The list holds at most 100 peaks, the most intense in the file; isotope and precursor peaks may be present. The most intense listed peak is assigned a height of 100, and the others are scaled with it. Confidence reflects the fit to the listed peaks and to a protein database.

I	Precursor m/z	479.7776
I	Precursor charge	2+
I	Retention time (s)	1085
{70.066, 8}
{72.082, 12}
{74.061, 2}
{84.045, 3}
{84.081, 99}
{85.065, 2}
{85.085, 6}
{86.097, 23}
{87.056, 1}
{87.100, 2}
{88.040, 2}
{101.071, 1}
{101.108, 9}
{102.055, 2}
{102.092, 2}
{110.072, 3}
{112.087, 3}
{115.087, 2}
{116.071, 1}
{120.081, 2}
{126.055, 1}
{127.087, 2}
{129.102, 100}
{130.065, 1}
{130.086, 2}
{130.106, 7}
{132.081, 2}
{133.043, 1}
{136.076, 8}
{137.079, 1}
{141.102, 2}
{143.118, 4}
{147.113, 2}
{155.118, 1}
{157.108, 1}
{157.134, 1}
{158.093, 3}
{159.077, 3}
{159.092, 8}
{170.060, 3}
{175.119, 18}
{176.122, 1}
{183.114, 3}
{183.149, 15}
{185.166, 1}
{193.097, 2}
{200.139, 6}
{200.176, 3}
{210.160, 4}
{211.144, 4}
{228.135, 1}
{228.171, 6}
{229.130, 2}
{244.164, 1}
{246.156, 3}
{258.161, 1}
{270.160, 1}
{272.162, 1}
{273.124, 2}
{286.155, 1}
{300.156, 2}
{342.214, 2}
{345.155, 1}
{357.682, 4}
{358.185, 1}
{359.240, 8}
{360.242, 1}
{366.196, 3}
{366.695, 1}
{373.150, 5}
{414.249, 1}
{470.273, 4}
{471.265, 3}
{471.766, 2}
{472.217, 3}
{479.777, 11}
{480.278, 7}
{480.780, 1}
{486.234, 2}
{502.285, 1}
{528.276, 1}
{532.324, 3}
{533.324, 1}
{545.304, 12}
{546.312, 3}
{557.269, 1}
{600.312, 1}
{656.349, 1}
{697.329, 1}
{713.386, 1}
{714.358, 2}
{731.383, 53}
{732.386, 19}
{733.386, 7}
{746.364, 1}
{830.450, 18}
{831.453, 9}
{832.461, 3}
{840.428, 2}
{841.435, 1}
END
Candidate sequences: {"KVWE[+57.0215]LAR": 0.90}
Modifications: carbamidomethylation on E4
Chemical formula: C44H71N13O11
Share of listed intensity explained: 63%
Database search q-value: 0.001
Taxon: Homo sapiens
Neutral mass: 957.541 Da
Order not shown by the fragments: none
Fragment ions: 72.082 V immonium | 84.081 K-NH3 immonium | 85.085 K-NH3 immonium isotope | 86.097 L/I immonium | 87.100 L/I immonium isotope | 101.108 a1 | 112.087 R-NH3 immonium | 157.108 y1-H2O | 158.093 y1-NH3 | 159.092 W immonium | 175.119 y1 | 176.122 y1 isotope | 200.176 a2 | 210.160 b2-H2O | 211.144 b2-NH3 | 228.171 b2 | 229.130 y2-NH3 | 246.156 y2 | 342.214 y3-NH3 | 357.682 y5-NH3²⁺ | 358.185 y5-NH3²⁺ isotope | 359.240 y3 | 360.242 y3 isotope | 366.196 y5²⁺ | 366.695 y5²⁺ isotope | 414.249 b3 | 471.265 precursor-NH3²⁺ | 471.766 precursor-NH3²⁺ isotope | 472.217 int. VWE[+57.0215] | 479.777 precursor²⁺ | 480.278 precursor²⁺ isotope | 480.780 precursor²⁺ 2nd isotope | 486.234 int. WE[+57.0215]L | 528.276 y4-NH3 | 545.304 y4 | 546.312 y4 isotope | 557.269 int. WE[+57.0215]LA | 600.312 b4 | 714.358 y5-NH3 | 731.383 y5 | 732.386 y5 isotope | 733.386 y5 2nd isotope | 830.450 y6 | 831.453 y6 isotope | 832.461 y6 2nd isotope

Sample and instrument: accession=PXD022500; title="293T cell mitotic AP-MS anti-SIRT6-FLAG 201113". Derived from Homo sapiens. Sample conditions: strain: HEK293T; material: cells; treatment: paclitaxel (mitotic arrest); time: mitosis; medium: DMEM with 10% fetal bovine serum; extract: anti-FLAG immunoprecipitation, in-gel digest. enzyme=trypsin. Instrument: Q Exactive HF; fragmentation: HCD.